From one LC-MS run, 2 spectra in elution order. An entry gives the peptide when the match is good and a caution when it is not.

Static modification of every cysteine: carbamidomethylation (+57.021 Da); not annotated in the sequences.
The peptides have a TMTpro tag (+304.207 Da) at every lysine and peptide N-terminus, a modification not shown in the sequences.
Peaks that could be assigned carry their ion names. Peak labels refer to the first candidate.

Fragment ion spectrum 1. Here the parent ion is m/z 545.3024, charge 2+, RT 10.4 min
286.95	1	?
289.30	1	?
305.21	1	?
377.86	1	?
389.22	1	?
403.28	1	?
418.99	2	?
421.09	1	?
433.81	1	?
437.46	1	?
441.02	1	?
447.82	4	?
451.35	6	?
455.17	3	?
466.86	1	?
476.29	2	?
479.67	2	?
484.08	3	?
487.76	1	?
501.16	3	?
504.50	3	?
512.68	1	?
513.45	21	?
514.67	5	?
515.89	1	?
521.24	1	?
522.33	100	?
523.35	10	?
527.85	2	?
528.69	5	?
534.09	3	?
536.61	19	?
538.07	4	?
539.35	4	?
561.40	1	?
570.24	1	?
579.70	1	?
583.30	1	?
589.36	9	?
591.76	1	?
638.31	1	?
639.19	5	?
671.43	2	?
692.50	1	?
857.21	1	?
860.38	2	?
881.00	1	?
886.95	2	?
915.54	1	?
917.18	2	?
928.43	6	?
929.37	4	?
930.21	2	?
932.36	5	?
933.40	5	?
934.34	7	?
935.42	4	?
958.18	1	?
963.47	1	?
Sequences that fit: not identified

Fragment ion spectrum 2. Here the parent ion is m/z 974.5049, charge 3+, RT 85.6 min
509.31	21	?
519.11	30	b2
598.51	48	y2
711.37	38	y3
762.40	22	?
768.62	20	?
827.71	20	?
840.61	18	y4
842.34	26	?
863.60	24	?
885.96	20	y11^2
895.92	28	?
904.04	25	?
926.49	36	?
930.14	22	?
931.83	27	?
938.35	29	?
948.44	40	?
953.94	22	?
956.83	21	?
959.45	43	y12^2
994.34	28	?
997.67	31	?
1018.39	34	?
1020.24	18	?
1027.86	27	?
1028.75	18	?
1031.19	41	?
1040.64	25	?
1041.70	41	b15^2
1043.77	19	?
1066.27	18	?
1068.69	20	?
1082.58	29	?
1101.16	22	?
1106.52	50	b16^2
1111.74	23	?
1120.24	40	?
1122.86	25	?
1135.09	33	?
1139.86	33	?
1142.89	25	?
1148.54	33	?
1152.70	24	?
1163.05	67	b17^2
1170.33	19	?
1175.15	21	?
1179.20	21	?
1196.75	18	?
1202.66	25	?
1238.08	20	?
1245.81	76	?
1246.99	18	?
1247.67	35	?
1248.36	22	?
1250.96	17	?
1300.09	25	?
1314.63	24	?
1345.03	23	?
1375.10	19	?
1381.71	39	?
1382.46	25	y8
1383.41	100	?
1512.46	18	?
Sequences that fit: {"VDLNSNGFICDYELHELFK": "low"}

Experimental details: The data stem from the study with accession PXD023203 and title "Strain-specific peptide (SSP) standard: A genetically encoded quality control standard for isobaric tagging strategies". The sample was taken from Mus musculus. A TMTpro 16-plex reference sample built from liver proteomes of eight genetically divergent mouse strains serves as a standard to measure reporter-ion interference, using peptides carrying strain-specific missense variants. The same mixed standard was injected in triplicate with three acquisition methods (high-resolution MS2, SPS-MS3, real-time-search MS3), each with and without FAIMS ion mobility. Sample details: material: liver; mixed channels: liver from 8 mouse strains (129S1/SvImJ, A/J, C57BL/6J, CAST/EiJ, NOD/ShiLtJ, NZO/HlLtJ, PWK/PhJ, WSB/EiJ). Protease: trypsin. MS2 spectra: CID, acquired on Orbitrap Eclipse. The fragment scans are low resolution (about ±0.5 m/z).